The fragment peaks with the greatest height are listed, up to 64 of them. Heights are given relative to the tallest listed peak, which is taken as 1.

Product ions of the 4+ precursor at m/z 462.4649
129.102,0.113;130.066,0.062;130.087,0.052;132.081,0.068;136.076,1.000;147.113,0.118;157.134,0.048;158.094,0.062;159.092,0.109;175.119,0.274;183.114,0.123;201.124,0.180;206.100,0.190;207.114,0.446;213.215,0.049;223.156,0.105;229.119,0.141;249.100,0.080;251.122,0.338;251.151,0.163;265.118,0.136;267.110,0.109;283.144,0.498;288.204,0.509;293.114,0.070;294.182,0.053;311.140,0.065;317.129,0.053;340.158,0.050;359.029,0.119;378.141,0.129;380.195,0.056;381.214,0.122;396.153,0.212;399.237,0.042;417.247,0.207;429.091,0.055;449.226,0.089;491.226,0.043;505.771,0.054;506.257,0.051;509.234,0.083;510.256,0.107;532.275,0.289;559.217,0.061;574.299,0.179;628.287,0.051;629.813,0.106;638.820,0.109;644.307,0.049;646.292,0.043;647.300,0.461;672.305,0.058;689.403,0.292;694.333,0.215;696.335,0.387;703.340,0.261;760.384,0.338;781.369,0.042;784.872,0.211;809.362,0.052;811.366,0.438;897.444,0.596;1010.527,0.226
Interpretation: MFYEEHLHLDDEIR
Confidence in the match: confident
PTMs: none; Chemical formula: C82H119N21O26S; Mass error: -2.8 ppm; Protein: Acireductone dioxygenase (ADI1, Q9BV57); Species: Homo sapiens; Order not shown by the fragments: M1-F2
Labelled peaks: 136.08: immonium Y, 897.44: y(7), 288.20: y(2), 283.14: int(FY-CO), 647.30: y(5), 251.12: a(2), 760.38: y(6), 532.28: y(4), 175.12: y(1), 703.34: y(11)^2, 1010.53: y(8), 694.33: y(11)-H2O^2, 396.15: int(EEH), 784.87: y(12)^2, 417.25: y(3), 201.12: int(LD-CO), 574.30: y(9)^2, 251.15: int(HL), 229.12: int(LD), 265.12: int(YE-CO), 378.14: int(EEH-H2O), 638.82: y(10)^2, 267.11: int(EH), 629.81: y(10)-H2O^2, 223.16: int(HL-CO), 449.23: y(7)^2, 509.23: int(EEHL), 249.10: int(EH-H2O), 293.11: int(YE), 311.14: int(FY), 158.09: y(1)-NH3, 559.22: int(YEEH), 380.20: int(EHL), 505.77: y(8)^2, 399.24: y(3)-H2O

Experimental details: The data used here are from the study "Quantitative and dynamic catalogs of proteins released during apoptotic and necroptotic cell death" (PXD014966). Material from Homo sapiens was analysed. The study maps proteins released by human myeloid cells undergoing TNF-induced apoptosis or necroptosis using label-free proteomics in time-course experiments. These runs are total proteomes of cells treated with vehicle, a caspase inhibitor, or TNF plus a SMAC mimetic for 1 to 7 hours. The sample: time: 7 h; method: label-free. Proteins were cut into peptides with trypsin. Method used for fragmentation: HCD.